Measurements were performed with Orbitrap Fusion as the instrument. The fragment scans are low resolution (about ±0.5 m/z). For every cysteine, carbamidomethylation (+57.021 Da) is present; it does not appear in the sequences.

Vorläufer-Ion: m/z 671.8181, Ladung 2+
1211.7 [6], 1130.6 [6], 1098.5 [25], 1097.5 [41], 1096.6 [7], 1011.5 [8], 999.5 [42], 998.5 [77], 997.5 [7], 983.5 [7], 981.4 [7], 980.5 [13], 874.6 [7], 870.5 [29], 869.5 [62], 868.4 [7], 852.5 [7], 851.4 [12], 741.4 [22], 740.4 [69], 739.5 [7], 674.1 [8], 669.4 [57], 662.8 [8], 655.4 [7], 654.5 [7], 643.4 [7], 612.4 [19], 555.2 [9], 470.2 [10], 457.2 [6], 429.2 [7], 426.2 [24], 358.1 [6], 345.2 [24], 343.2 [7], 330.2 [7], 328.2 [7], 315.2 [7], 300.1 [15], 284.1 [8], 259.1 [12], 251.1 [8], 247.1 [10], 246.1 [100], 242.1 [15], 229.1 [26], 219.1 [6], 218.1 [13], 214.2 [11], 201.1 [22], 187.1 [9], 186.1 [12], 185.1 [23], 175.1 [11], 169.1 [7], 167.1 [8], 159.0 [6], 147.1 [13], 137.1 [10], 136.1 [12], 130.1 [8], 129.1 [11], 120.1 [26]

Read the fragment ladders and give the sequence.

The uncharged mass of the precursor at m/z 671.8181 (2+) is 1341.622 Da.

The y series is read from the C-terminus and starts from water plus a proton (19.018):
y? 185.1: +166.1 = a gap of unknown composition
y? 242.1: +57.0 = G
y? 426.2: +184.1 = perhaps A + L/I, or P + S (order unknown)
y? 555.2: +129.0 = E
y? 612.4: +57.2 = G
y? 669.4: +57.0 = G
y? 740.4: +71.0 = A
y? 869.5: +129.1 = E
y? 998.5: +129.0 = E
y? 1097.5: +99.0 = V
y? 1211.7: +114.2 = N
Difference between MH+ and the last y ion: 130.9 = M

b series, read from the N-terminus, starting from a proton (1.007):
b2 246.1: +245.1 = perhaps M + N (order unknown)
b3 345.2: +99.1 = V

These singly charged ions give only part of the sequence: MNVEEAGGE(184.1 Da)G(166.1 Da).

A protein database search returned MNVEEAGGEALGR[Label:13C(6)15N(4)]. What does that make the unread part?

184.1 Da is AL, whose residues add up to 184.121.
166.1 Da is R[Label:13C(6)15N(4)], whose residues add up to 166.109.
Total: 1341.622 Da calculated, 1341.622 Da from the precursor.

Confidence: very strong, 99%
Assignments: 167.1 is y1-H2O | 185.1 is y1 | 218.1 is a2 | 229.1 is b2-NH3 | 242.1 is y2 | 246.1 is b2 | 328.2 is b3-NH3 | 345.2 is b3 | 426.2 is y4 | 457.2 is b4-NH3 | 555.2 is y5 | 612.4 is y6 | 662.8 is parent-H2O++ | 669.4 is y7 | 740.4 is y8 | 741.4 is y8 M+1 | 851.4 is y9-H2O | 869.5 is y9 | 870.5 is y9 M+1 | 980.5 is y10-H2O | 998.5 is y10 | 999.5 is y10 M+1 | 1097.5 is y11 | 1098.5 is y11 M+1 | 1130.6 is a12 | 1211.7 is y12